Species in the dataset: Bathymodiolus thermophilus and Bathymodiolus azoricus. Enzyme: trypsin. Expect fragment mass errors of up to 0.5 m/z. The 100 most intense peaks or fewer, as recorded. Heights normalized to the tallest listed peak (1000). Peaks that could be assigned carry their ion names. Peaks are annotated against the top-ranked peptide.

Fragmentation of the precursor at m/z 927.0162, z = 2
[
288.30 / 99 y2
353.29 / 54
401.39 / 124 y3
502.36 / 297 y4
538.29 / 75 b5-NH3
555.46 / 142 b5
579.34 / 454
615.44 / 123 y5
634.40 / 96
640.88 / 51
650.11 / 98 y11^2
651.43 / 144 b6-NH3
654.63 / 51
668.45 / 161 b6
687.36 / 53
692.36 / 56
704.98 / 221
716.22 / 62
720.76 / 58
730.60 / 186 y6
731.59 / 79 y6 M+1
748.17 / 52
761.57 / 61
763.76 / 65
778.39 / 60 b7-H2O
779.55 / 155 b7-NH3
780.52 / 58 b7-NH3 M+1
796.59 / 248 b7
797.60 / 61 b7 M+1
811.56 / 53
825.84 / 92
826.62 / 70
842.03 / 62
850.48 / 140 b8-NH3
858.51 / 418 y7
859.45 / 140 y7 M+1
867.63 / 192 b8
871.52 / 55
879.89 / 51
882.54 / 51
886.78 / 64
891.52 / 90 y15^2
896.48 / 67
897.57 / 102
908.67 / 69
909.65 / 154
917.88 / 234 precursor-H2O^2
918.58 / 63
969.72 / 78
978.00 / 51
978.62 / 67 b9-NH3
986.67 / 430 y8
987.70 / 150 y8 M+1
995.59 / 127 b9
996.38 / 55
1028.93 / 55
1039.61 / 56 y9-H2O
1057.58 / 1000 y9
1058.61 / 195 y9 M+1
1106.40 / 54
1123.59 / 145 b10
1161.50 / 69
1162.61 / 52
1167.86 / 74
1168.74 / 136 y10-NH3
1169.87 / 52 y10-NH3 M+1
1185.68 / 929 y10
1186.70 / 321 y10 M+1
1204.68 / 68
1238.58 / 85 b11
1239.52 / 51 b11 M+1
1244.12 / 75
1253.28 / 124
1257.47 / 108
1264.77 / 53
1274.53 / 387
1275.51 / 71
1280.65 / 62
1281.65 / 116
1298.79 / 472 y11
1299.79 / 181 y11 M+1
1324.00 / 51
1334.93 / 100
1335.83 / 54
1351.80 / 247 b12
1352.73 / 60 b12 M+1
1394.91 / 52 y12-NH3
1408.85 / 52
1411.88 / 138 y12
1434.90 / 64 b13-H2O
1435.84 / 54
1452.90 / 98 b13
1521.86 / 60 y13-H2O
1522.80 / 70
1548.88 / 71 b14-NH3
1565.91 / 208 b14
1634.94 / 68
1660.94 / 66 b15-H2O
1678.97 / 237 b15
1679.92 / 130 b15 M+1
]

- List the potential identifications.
  ANQQLLQAQQDLTLLR
Probability: 99%

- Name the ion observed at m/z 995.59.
  m/z: 995.59 | Ion: b9 | Description: the first 9 residues (ANQQLLQAQ), charge 1+